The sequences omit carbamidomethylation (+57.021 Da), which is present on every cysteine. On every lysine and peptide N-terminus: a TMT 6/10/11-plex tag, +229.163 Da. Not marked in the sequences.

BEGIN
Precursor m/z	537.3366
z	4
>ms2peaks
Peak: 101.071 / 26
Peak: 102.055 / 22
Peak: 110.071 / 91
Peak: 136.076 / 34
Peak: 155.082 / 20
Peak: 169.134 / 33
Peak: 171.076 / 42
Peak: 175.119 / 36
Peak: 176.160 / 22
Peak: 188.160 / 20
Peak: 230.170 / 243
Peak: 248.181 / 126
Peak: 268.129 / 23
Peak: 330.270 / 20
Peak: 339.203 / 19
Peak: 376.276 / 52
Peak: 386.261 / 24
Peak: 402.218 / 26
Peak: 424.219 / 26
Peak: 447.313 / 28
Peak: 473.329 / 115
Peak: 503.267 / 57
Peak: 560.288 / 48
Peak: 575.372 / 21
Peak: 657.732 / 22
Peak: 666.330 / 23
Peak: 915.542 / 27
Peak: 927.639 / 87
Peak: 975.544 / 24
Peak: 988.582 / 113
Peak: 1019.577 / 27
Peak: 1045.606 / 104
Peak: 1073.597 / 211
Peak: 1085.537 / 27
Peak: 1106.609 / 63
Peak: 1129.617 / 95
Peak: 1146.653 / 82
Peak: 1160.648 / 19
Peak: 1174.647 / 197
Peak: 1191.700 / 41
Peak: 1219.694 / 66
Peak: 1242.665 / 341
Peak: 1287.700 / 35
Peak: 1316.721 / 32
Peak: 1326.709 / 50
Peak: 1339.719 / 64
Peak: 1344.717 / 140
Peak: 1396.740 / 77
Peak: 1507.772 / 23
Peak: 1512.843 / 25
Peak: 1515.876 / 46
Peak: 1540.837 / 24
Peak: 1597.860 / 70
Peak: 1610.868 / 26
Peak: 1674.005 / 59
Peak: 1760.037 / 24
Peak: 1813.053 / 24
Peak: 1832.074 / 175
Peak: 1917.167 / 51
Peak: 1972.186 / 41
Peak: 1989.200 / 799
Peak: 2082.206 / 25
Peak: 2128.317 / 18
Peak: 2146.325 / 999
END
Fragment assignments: {"y1": 376.276, "y2": 473.329, "y4": 927.639, "b5": 1019.577, "b6": 1106.609, "b7": 1219.694, "b9": 1674.005, "a7": 1191.700, "precursor": 2146.325, "E immonium": 102.055, "cleaved tag": 230.170}
Hits: {"SSKEESLPKPK": 0.90}
Modified residues: only the fixed ones | Calculated mass: 2145.3180 Da | Precursor error: -0.3 ppm | Share of listed intensity explained: 32% | Cleavages seen: 5 of 10 | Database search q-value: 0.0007 | Taxon: Homo sapiens | Neutral mass: 2145.317 Da | Order taken from the database: S1-E5, P8-K9

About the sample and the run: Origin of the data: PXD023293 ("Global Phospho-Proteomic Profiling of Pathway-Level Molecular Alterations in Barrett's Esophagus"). Material from Homo sapiens was analysed. Sample details: material: esophageal biopsy; multiplexed: Barrett's esophagus, paired adjacent normal and non-Barrett's control biopsies. For digestion, trypsin was used. Spectrometer: Q Exactive HF-X. Charge deconvolution was applied to those fragments whose charge was readable.